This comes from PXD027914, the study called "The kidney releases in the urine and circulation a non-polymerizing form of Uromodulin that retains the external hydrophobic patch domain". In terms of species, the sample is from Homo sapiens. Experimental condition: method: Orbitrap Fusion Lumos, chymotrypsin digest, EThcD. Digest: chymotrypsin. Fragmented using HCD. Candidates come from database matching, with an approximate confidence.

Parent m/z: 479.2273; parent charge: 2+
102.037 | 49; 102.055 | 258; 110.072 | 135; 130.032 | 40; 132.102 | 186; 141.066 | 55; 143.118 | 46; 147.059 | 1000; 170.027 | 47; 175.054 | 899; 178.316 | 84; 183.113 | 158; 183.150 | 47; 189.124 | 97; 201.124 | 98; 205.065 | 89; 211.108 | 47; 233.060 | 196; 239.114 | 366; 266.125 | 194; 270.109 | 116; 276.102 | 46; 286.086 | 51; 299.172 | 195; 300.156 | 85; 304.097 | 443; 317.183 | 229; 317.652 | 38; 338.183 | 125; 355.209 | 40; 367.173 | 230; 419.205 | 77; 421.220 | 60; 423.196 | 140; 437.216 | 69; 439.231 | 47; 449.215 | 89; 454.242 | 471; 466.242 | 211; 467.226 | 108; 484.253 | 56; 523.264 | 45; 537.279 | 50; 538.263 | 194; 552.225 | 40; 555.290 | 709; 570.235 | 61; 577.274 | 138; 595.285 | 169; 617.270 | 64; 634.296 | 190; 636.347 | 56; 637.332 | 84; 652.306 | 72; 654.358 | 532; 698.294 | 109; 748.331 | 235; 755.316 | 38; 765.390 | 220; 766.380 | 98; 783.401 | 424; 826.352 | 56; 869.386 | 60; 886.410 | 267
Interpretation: ACEVTHQGL
Estimated probability: 99%
Mods: none; Calculated monoisotopic mass: 956.4386 Da; Matched intensity: 80%
Fragment annotation:
102.055,imm. E
110.072,imm. H
132.102,y1
147.059,a2
175.054,b2
183.113,int VT-H2O
189.124,y2
201.124,int VT
205.065,int CE-CO
233.060,int CE
239.114,int TH
266.125,int HQ
276.102,a3
286.086,b3-H2O
299.172,y3-H2O
300.156,y3-NH3
304.097,b3
317.183,y3
338.183,int VTH
367.173,int THQ
437.216,y4-NH3
454.242,y4
466.242,int VTHQ
467.226,int EVTH
537.279,y5-H2O
538.263,y5-NH3
555.290,y5
636.347,y6-H2O
637.332,y6-NH3
654.358,y6
765.390,y7-H2O
766.380,y7-NH3
783.401,y7
826.352,b8
869.386,y8-NH3
886.410,y8